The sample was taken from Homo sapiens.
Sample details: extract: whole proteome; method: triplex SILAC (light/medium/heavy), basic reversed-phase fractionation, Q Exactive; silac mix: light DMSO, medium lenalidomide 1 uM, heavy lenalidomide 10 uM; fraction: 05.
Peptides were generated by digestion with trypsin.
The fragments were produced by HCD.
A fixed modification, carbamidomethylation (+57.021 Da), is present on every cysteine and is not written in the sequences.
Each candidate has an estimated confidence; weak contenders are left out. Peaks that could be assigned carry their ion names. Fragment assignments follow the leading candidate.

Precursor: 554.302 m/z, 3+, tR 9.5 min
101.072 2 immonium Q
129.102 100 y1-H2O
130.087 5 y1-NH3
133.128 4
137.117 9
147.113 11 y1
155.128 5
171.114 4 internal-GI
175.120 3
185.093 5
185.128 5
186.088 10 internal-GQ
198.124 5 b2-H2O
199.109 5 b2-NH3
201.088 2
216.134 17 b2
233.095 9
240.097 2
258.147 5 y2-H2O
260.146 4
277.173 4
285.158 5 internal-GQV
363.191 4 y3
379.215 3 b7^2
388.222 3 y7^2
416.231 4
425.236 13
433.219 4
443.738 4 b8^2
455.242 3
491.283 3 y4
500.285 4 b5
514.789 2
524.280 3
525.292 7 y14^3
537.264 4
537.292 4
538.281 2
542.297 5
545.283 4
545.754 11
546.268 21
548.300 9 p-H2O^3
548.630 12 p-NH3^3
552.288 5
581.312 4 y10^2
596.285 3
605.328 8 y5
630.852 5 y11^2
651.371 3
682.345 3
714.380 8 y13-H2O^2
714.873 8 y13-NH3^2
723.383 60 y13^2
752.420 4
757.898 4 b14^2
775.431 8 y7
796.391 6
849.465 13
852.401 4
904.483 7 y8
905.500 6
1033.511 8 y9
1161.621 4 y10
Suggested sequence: SKGQVKEEGINKSEK, very strong
Calculated mass: 1659.8792 Da
Share of listed intensity explained: 65%
Source protein: Poly [ADP-ribose] polymerase 1 (PARP1, P09874)
Location: 507-521